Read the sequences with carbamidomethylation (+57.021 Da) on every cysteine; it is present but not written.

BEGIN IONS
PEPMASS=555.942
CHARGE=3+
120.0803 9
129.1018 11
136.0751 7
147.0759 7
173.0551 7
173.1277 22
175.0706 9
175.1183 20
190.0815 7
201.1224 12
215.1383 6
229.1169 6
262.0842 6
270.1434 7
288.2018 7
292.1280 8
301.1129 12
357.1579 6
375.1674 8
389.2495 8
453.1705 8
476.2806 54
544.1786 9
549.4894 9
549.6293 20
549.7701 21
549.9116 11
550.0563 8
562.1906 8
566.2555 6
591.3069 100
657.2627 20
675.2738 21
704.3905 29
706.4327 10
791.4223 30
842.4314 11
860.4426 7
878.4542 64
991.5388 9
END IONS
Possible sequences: {"DGQCTLISSLDSTLR": "99%"}
Modifications: only the fixed ones
Chemical formula: C67H116N20O27S
Theoretical neutral mass: 1664.8039 Da
Matched intensity: 76%
Cleavages seen: 12 of 14
Observed mass: 1664.804 Da
Assignments:
| m/z | ion |
|---|---|
| 175.12 | y1 |
| 288.20 | y2 |
| 389.25 | y3 |
| 476.28 | y4 |
| 591.31 | y5 |
| 704.39 | y6 |
| 791.42 | y7 |
| 878.45 | y8 |
| 991.54 | y9 |
| 173.06 | b2 |
| 301.11 | b3 |
| 562.19 | b5 |
| 675.27 | b6 |
| 860.44 | y8-H2O |
| 544.18 | b5-H2O |
| 657.26 | b6-H2O |
| 147.08 | internal SS-CO |
| 173.13 | internal IS-CO |
| 175.07 | internal SS |
| 201.12 | internal IS |
| 215.14 | internal TL |
| 229.12 | internal LD |
| 262.08 | internal CT |
| 357.16 | internal CTL-H2O |
| 375.17 | internal CTL |

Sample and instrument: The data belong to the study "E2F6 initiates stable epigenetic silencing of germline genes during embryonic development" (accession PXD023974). Sample organism: Mus musculus. Recorded for this sample: strain: E14TG2a embryonic stem cells; material: nuclear extract; genotype: 3xHA-E2F6 expressing; treatment: anti-HA immunoprecipitation. The instrument was Q Exactive Plus.